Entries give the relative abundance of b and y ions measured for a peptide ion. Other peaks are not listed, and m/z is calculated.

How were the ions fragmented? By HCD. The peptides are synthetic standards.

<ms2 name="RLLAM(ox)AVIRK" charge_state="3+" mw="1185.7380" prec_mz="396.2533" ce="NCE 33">
<MZ>147.113 227.660 258.187 270.192 293.705 301.178 303.214 367.223 383.277 416.298 454.314 515.366 586.404 601.349 672.386 733.439</MZ>
<int>4 1 4 14 2 7 6 2 33 48 100 34 39 15 8 2</int>
<ann>"y1" "b4^2+" "y4^2+" "b2" "y5^2+" "b5^2+" "y2" "y6^2+" "b3" "y3" "b4" "y4" "y5" "b5" "b6" "y6"</ann>
</ms2>

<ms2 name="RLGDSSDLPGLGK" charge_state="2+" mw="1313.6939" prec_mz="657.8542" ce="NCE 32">
<MZ>147.113 204.134 317.218 366.170 374.240 422.712 442.241 471.293 499.749 556.291 584.377 616.305 731.332 844.416 873.468 941.469 998.490 1111.574 1168.596</MZ>
<int>13 48 13 2 7 2 24 62 5 1 24 2 100 72 9 2 45 25 13</int>
<ann>"y1" "y2" "y3" "b7^2+" "y4" "b8^2+" "b4" "y5" "b10^2+" "b11^2+" "y6" "b6" "b7" "b8" "y9" "b9" "b10" "b11" "b12"</ann>
</ms2>

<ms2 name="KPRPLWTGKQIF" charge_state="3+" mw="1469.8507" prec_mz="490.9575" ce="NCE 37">
<MZ>166.086 226.155 279.170 296.700 382.256 389.740 407.229 440.264 468.774 535.324 592.393 596.851 653.393 671.885 693.393 778.472 879.520 936.541 1064.636</MZ>
<int>100 5 26 5 15 8 7 8 38 5 26 51 5 15 8 16 11 97 28</int>
<ann>"y1" "b2" "y2" "b5^2+" "b3" "b6^2+" "y3" "b7^2+" "b8^2+" "y4" "b5" "b10^2+" "b11^2+" "y11^2+" "y6" "b6" "b7" "b8" "b9"</ann>
</ms2>

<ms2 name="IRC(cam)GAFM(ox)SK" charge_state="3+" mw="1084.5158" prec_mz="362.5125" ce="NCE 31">
<MZ>147.113 215.615 234.145 244.126 264.628 270.192 279.644 381.180 430.223 470.212 486.723 487.245 528.249 558.282 599.286 656.307 705.350</MZ>
<int>28 5 76 6 8 24 2 48 11 8 31 100 64 44 9 5 8</int>
<ann>"y1" "b3^2+" "y2" "b4^2+" "y4^2+" "b2" "b5^2+" "y3" "b3" "b8^2+" "y8^2+" "b4" "y4" "b5" "y5" "y6" "b6"</ann>
</ms2>

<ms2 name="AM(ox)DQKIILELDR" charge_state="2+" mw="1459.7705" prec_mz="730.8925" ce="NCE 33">
<MZ>175.119 219.080 290.146 334.107 403.230 462.165 500.314 532.273 564.343 590.260 621.856 645.357 695.374 703.344 758.441 816.428 871.525 929.512 999.620 1058.555 1127.678 1242.705 1286.666</MZ>
<int>40 22 7 18 22 14 7 28 10 6 16 53 10 16 100 8 95 3 40 2 12 22 2</int>
<ann>"y1" "b2" "y2" "b3" "y3" "b4" "y8^2+" "y4" "y9^2+" "b5" "y10^2+" "y5" "y11^2+" "b6" "y6" "b7" "y7" "b8" "y8" "b9" "y9" "y10" "b11"</ann>
</ms2>

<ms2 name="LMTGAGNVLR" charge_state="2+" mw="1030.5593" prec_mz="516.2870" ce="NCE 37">
<MZ>175.119 245.132 288.203 346.180 387.271 501.314 558.336 629.373 686.394 787.442 918.483</MZ>
<int>39 15 16 2 7 6 31 18 50 100 12</int>
<ann>"y1" "b2" "y2" "b3" "y3" "y4" "y5" "y6" "y7" "y8" "y9"</ann>
</ms2>

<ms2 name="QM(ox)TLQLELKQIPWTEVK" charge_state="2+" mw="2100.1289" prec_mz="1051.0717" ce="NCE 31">
<MZ>147.113 246.181 276.101 375.224 377.149 476.271 490.233 618.292 662.351 731.376 759.404 860.418 863.001 872.488 913.525 973.502 987.042 1000.546 1101.597 1128.641 1229.656 1241.725 1342.740 1370.768 1483.852 1611.911</MZ>
<int>5 12 10 6 6 15 9 6 5 2 100 5 2 14 7 2 1 15 2 14 2 15 17 15 11 7</int>
<ann>"y1" "y2" "b2" "y3" "b3" "y4" "b4" "b5" "y5" "b6" "y6" "b7" "y14^2+" "y7" "y15^2+" "b8" "y16^2+" "y8" "b9" "y9" "b10" "y10" "b11" "y11" "y12" "y13"</ann>
</ms2>

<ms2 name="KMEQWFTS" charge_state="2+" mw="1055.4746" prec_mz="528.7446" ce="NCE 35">
<MZ>104.052 106.050 207.098 260.143 352.165 354.166 389.185 476.223 517.244 703.323 850.392 951.439</MZ>
<int>3 71 100 9 13 3 12 17 26 57 34 6</int>
<ann>"Imm-M" "y1" "y2" "b2" "b5^2+" "y3" "b3" "b7^2+" "b4" "b5" "b6" "b7"</ann>
</ms2>

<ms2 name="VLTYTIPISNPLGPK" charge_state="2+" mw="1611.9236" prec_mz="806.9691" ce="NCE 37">
<MZ>147.113 213.160 244.166 301.187 314.207 414.271 461.771 477.271 511.324 578.318 625.367 712.399 825.483 922.536 1035.620 1136.667 1299.731 1400.778</MZ>
<int>2 26 6 18 14 3 3 2 58 2 8 17 5 100 9 8 3 2</int>
<ann>"y1" "b2" "y2" "y3" "b3" "y4" "y9^2+" "b4" "y5" "b5" "y6" "y7" "y8" "y9" "y10" "y11" "y12" "y13"</ann>
</ms2>

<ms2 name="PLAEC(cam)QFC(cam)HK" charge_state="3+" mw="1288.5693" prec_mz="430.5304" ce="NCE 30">
<MZ>147.113 211.144 282.181 284.172 296.139 411.224 440.184 444.202 504.705 540.224 571.254 591.271 596.766 699.313 719.329 879.360 1008.403 1079.440</MZ>
<int>46 49 41 64 4 59 39 72 26 77 16 100 32 6 32 61 32 16</int>
<ann>"y1" "b2" "b3" "y2" "y4^2+" "b4" "y6^2+" "y3" "y7^2+" "y8^2+" "b5" "y4" "y9^2+" "b6" "y5" "y6" "y7" "y8"</ann>
</ms2>

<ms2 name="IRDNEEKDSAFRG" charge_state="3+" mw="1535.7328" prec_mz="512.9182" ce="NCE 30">
<MZ>270.192 314.656 379.209 385.219 390.704 450.246 455.225 499.262 500.738 537.278 544.254 576.768 579.773 628.305 634.281 652.305 653.307 757.348 780.400 885.442</MZ>
<int>3 3 7 10 23 17 13 10 37 57 7 3 3 43 7 100 23 57 17 3</int>
<ann>"b2" "b5^2+" "y3" "b3" "y7^2+" "y4" "y8^2+" "b4" "b8^2+" "y5" "b9^2+" "y10^2+" "b10^2+" "b5" "y11^2+" "y6" "b11^2+" "b6" "y7" "b7"</ann>
</ms2>

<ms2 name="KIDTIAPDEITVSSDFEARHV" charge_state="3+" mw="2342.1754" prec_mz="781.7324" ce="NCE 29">
<MZ>118.086 242.186 255.145 286.176 357.213 379.701 411.246 437.214 458.261 480.730 482.283 492.256 524.246 548.798 571.345 573.781 599.322 611.326 624.304 642.382 680.846 692.372 745.368 758.394 851.408 854.462 873.421 886.926 943.468 960.453 983.504 993.992 1045.026 1047.485 1051.505 1096.589 1108.047 1113.556 1146.554 1197.636 1247.601 1296.705 1360.686</MZ>
<int>4 8 11 3 12 13 8 3 4 8 20 11 24 3 25 14 28 17 12 49 4 4 5 32 41 14 23 39 11 45 56 9 6 100 18 19 6 3 31 14 30 3 3</int>
<ann>"y1" "b2" "y2" "b5^2+" "b3" "y6^2+" "y3" "y7^2+" "b4" "y8^2+" "y4" "b9^2+" "y9^2+" "b10^2+" "b5" "y10^2+" "b11^2+" "y5" "y11^2+" "b6" "y12^2+" "b13^2+" "y13^2+" "y6" "y15^2+" "b8" "y7" "y16^2+" "y17^2+" "y8" "b9" "y18^2+" "b19^2+" "y9" "y19^2+" "b10" "y20^2+" "b20^2+" "y10" "b11" "y11" "b12" "y12"</ann>
</ms2>

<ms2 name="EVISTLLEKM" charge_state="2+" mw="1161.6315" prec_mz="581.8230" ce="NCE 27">
<MZ>150.058 229.118 278.153 342.202 407.196 411.225 429.234 467.768 520.280 530.282 633.364 643.366 734.412 756.450 821.444 885.493 934.528 1033.596</MZ>
<int>9 47 27 8 19 12 2 12 31 1 23 3 31 2 100 2 80 2</int>
<ann>"y1" "b2" "y2" "b3" "y3" "y7^2+" "b4" "y8^2+" "y4" "b5" "y5" "b6" "y6" "b7" "y7" "b8" "y8" "y9"</ann>
</ms2>